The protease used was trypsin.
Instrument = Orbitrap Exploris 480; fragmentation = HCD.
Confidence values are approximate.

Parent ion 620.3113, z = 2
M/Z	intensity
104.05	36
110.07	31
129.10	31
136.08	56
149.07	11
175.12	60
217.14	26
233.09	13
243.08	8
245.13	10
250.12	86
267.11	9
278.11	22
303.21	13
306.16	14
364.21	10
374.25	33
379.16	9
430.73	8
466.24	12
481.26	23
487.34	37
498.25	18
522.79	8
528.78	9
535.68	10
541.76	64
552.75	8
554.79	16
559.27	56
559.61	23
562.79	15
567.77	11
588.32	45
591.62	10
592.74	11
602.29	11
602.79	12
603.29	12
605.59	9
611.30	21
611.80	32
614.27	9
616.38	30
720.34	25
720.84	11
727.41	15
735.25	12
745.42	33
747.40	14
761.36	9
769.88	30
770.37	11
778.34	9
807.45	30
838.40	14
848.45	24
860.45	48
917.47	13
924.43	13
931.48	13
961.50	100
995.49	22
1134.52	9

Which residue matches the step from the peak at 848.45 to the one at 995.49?
The residue matching the gap of 147.04 is methionine (M) with oxidation, residue mass 147.04.

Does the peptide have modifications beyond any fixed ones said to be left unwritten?
Yes - oxidation on M3.

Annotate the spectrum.
- imm. M, 104.05
- y1, 175.12
- a2, 217.14
- b2, 245.13
- y8-CH4SO++, 466.24
- y8++, 498.25
- y9-CH4SO++, 522.79
- y9++, 554.79
- precursor-NH3++, 611.80
- y6, 747.40
- y7, 848.45
- y8, 995.49

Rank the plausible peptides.
MLM(ox)TKDDLTR
Confidence: very high, 99%

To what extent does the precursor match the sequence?
theoretical_mz=620.3072; error=+6.6 ppm.

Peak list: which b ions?
b2.

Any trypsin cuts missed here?
1; cleavage was missed after K5.

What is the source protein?
Cytosolic protein (DEACI_0978, A0A8S0W9E1), residues 1 to 10.